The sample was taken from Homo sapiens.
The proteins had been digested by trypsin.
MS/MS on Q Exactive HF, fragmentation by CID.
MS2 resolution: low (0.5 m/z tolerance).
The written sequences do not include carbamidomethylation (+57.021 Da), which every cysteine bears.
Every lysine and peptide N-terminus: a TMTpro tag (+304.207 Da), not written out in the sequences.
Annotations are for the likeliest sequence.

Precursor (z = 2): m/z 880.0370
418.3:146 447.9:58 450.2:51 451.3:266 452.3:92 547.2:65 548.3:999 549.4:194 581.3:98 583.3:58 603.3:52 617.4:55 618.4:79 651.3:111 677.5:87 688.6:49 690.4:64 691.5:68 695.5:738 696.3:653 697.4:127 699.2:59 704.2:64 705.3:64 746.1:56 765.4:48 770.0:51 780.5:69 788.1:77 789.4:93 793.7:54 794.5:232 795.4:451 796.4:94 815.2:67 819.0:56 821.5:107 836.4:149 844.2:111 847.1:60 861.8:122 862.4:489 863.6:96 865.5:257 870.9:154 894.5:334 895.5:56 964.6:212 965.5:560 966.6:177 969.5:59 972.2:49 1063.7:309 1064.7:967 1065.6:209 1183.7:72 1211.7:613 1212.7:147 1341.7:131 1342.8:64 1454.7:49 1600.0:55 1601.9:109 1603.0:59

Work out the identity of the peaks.
y1 451.3 | y2 548.3 | y3 695.5 | y4 794.5 | y5 865.5 | y6 964.6 | y7 1063.7 | y9 1341.7 | b1 418.3 | b2 581.3 | b4 795.4 | b5 894.5 | b6 965.5 | b7 1064.7 | b8 1211.7 | y3-H2O 677.5 | a8 1183.7 | parent-H2O(2+) 870.9 | y1+i 452.3 | y2+i 549.4 | b4+i 796.4 | b5+i 895.5 | b6+i 966.6 | b7+i 1065.6 | b8+i 1212.7 | y9+i 1342.8

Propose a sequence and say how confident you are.
* LYDVVAVFPK, 0.99

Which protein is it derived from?
Ribonuclease P protein subunit p30 (RPP30, P78346), residues 99 to 108.

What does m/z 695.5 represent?
The ion at m/z 695.5 is y3, corresponding to the last 3 residues (FPK), charge 1+.